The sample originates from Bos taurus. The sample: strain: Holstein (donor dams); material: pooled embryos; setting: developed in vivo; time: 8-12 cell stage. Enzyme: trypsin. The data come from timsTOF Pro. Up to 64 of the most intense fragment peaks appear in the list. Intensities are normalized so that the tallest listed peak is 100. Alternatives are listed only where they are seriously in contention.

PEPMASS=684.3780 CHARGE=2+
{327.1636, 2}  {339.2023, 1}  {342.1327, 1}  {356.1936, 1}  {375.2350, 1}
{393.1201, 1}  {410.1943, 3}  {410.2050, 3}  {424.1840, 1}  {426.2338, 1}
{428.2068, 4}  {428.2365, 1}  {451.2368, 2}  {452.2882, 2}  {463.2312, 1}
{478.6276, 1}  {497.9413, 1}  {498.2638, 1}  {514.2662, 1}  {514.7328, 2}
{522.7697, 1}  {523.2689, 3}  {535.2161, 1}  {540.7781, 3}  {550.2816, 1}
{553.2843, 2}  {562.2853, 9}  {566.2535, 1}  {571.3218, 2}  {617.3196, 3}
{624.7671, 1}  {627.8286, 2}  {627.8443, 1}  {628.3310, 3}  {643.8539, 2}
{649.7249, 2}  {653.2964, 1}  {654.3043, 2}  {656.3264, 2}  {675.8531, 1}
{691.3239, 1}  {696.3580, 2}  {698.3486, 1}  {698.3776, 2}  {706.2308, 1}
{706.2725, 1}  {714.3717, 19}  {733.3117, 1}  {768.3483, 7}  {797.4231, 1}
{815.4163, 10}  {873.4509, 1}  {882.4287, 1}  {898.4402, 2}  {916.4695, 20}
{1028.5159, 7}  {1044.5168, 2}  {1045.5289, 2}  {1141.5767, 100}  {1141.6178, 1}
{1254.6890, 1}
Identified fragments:
m/z 617.32: y5+
m/z 714.37: y6+
m/z 815.42: y7+
m/z 916.47: y8+
m/z 1044.52: y9+
m/z 522.77: y9++
m/z 1141.58: y10+
m/z 1254.69: y11+
m/z 627.84: y11++
m/z 452.29: b4+
m/z 696.36: y6-H2O+
m/z 797.42: y7-H2O+
m/z 898.44: y8-H2O+
m/z 514.27: y9-NH3++
m/z 562.29: y10-H2O++
m/z 675.85: precursor-NH3++
m/z 327.16: int PQT
m/z 339.20: int LPQ
m/z 654.30: int PQTTPE
m/z 1045.53: y9+ M+1
Assignment: LLPQTTPENINK, probability 99%
Modified residues: none
Molecular formula: C60H102N16O20
Matched intensity: 70%
Backbone bonds with an ion: 7 of 11
Taxon: Bos taurus
Neutral mass: 1366.741 Da
Order not shown by the fragments: E8-K12